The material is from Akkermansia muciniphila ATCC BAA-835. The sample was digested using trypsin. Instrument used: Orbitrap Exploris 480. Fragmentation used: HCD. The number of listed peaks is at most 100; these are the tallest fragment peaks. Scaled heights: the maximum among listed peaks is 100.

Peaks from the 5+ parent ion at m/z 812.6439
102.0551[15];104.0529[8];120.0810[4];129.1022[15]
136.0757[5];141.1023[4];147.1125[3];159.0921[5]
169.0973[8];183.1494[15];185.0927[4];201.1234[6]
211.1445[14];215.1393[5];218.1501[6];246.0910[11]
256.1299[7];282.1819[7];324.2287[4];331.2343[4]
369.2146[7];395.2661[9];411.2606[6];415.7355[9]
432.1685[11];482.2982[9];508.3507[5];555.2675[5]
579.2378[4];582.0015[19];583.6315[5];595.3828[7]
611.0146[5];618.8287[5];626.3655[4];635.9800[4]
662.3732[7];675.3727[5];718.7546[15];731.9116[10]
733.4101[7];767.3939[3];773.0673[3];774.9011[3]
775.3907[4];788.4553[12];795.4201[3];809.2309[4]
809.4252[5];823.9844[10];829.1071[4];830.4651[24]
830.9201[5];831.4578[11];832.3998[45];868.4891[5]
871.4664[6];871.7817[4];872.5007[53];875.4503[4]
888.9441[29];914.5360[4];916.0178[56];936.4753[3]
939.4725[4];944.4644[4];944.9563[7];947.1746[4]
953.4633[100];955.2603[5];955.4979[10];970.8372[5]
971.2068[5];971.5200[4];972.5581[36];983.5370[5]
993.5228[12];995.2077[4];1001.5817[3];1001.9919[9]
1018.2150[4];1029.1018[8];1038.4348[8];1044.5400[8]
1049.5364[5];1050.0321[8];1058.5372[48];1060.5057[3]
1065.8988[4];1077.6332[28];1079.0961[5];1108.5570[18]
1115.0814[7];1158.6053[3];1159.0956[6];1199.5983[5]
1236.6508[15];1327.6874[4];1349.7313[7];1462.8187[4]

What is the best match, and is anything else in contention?
MNWFKTDDIRIQDIEPLISPAILIKDYPATTEIAK [high]

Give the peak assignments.
102.0551: immonium E; 104.0529: immonium M; 120.0810: immonium F; 129.1022: y1-H2O; 136.0757: immonium Y; 141.1023: PA-CO internal; 147.1125: y1; 159.0921: immonium W; 169.0973: PA internal; 183.1494: PL-CO internal; 185.0927: SP internal; 201.1234: y2-NH3; 211.1445: PL internal; 218.1501: y2; 246.0910: b2; 256.1299: SPA internal; 282.1819: PAI internal; 324.2287: PLI internal; 331.2343: y3; 369.2146: ISPA internal; 395.2661: PAIL internal; 411.2606: PLIS internal; 415.7355: y8++; 432.1685: b3; 508.3507: PAILI internal; 555.2675: b13+++; 579.2378: b4; 582.0015: y16+++; 611.0146: y17+++; 618.8287: y11++; 635.9800: b15+++; 662.3732: y6; 675.3727: y12++; 718.7546: y20+++; 731.9116: y13++; 733.4101: y7; 788.4553: y14++; 809.2309: parent-NH3^5; 809.4252: parent-NH3^5 13C; 830.4651: y8; 832.3998: b13++; 872.5007: y16++; 888.9441: b14++; 916.0178: y17++; 944.4644: b15-H2O++; 944.9563: b15-NH3++; 953.4633: b15++; 972.5581: y18++; 993.5228: y9; 1001.9919: b16++; 1029.1018: y19++; 1038.4348: b8; 1049.5364: b17-H2O++; 1050.0321: b17-H2O++ 13C; 1058.5372: b17++; 1077.6332: y20++; 1108.5570: y10; 1115.0814: b18++; 1236.6508: y11; 1349.7313: y12; 1462.8187: y13